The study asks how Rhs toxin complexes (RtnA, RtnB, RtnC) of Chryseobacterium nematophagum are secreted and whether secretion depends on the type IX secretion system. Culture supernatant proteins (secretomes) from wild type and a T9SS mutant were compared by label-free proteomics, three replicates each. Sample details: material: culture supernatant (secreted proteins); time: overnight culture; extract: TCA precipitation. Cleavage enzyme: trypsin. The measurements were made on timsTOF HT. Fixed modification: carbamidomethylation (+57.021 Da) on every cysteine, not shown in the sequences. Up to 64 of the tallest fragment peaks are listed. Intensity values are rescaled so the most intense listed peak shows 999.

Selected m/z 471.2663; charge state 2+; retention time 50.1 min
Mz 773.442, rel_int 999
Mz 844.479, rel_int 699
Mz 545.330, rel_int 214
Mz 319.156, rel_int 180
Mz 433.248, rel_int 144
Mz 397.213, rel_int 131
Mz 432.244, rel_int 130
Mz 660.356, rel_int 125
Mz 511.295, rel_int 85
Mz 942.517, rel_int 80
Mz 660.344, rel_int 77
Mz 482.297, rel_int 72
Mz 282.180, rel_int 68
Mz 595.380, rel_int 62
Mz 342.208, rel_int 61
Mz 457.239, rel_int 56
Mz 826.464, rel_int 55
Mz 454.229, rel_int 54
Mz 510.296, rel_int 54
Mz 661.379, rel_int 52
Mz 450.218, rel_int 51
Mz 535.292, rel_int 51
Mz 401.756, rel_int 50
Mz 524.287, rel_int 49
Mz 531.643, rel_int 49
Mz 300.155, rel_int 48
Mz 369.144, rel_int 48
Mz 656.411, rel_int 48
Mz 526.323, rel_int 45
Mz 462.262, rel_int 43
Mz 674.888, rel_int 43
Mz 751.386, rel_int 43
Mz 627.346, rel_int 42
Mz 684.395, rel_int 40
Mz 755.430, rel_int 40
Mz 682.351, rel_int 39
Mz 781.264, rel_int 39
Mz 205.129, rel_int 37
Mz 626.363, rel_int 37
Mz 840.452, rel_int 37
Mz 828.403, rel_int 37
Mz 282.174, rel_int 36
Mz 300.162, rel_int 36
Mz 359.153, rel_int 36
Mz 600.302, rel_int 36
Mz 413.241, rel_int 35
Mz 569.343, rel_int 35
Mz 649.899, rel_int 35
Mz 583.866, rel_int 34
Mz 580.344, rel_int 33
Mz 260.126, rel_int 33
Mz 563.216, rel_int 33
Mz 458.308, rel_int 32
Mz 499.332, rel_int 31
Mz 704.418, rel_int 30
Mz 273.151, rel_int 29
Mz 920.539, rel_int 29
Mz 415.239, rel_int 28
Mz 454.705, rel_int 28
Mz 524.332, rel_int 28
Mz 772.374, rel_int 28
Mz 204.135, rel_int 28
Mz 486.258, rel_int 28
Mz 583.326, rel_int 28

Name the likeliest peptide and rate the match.
PAIDIIDGK (confidence 99%)

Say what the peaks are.
204.14 = y2+, 282.18 = b3+, 300.16 = int AID, 319.16 = y3+, 397.21 = b4+, 413.24 = int AIDI, 432.24 = y4+, 462.26 = precursor-H2O++, 482.30 = a5+, 510.30 = b5+, 545.33 = y5+, 660.36 = y6+, 755.43 = y7-H2O+, 773.44 = y7+, 826.46 = y8-H2O+, 844.48 = y8+

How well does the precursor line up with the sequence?
m/z (calc) = 471.2687; error = -5.2 ppm.

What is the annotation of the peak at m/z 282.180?
m/z 282.180 is due to b3+, that is, the first 3 residues (PAI), charge 1+.